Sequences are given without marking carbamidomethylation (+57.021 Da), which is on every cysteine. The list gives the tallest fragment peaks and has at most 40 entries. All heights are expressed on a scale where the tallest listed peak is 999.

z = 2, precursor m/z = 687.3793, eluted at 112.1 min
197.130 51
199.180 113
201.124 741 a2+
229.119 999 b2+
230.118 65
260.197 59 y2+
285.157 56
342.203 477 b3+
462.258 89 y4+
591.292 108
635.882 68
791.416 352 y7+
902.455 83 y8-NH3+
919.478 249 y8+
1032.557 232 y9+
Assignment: DLLLQTVESDLK, 99%
Chemical formula: C60H104N14O22
Intensity explained: 88%
Cleavages seen: 6 of 11
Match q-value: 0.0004
Neutral mass: 1372.744 Da
Residues the ladder does not order: D1-L2, T6-E8, S9-D10, L11-K12

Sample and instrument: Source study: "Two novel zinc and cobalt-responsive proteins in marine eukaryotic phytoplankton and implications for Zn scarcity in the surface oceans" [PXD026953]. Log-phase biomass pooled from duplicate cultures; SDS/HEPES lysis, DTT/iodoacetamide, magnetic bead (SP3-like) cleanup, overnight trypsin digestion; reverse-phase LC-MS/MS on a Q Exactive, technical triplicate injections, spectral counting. Protease used: trypsin. Data were collected on Q Exactive.